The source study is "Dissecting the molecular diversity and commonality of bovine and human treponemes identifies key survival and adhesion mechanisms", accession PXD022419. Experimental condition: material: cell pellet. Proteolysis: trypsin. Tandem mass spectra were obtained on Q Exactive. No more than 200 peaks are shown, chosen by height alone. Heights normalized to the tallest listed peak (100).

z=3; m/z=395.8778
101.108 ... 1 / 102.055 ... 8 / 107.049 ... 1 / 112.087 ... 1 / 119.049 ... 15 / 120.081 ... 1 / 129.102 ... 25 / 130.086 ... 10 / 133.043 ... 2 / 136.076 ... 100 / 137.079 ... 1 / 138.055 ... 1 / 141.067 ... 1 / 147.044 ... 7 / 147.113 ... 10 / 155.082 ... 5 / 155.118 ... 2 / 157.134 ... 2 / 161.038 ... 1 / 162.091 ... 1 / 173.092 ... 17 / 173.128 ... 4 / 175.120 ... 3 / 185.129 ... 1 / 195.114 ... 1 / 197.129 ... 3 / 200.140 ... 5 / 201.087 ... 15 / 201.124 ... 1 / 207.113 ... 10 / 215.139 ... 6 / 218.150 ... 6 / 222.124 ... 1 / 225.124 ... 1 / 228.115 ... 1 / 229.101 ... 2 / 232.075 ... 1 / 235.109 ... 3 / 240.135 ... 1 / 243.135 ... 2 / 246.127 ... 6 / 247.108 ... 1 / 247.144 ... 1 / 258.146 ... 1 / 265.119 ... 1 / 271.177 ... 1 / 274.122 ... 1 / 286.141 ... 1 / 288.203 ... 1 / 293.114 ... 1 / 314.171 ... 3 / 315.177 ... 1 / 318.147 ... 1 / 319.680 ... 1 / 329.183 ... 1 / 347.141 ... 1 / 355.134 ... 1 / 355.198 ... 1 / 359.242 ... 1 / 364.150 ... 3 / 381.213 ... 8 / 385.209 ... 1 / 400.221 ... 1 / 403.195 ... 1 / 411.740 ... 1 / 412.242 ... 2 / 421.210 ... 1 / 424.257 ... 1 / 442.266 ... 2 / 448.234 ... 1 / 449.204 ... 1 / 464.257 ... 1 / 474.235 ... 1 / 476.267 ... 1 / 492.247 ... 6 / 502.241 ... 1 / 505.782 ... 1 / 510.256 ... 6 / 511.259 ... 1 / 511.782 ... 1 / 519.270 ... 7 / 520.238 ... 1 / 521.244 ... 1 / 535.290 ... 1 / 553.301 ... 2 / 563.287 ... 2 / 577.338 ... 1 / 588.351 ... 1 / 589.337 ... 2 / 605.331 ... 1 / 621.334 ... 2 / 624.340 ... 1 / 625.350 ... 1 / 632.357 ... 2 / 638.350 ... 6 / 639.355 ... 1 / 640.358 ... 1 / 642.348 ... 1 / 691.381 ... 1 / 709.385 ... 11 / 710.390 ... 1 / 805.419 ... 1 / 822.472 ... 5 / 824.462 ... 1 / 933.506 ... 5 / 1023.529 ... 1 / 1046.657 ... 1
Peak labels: y1 +K at 147.113, y2 +A at 218.150, y3 +Y at 381.213, y4 +E at 510.256, y5 +K at 638.350, y5++ at 319.680, y6 +A at 709.385, y6++ at 355.198, y7 +L at 822.472, y7++ at 411.740, y9++ +AE at 511.782, b2 +YA at 235.109, b3 +E at 364.150, y1-H2O at 129.102, y1-NH3 at 130.086, y2-H2O at 200.140, y2-NH3 at 201.124, y4-H2O at 492.247, y6-H2O at 691.381, y8-H2O at 933.506, a2 at 207.113, internal LA-CO at 157.134, internal AE-CO at 173.092, internal LA at 185.129, internal AE at 201.087, internal EL-CO at 215.139, internal EL-H2O at 225.124, internal KE-H2O at 240.135, internal EL at 243.135, internal KE at 258.146, internal EY-CO at 265.119, internal EY at 293.114, internal AEL at 314.171, internal AKE at 329.183, internal AELA at 385.209, internal KEY-H2O at 403.195, internal KEY at 421.210, internal ELAK at 442.266, imm. K at 101.108, imm. E at 102.055, imm. Y at 136.076, imm. Y isotope at 137.079, internal AEL isotope at 315.177, y4 isotope at 511.259, y5 isotope at 639.355, y5 2nd isotope at 640.358, y6 isotope at 710.390
Candidates:
- YAELAKEYAK (prob. 99%)
PTMs: none
Explained intensity: 76%
Bond coverage: 9 of 9
Protein match: Oxaloacetate decarboxylase alpha chain (oadA, A0A0B7GW12)
Residues: 156-165
Precursor neutral mass: 1184.612 Da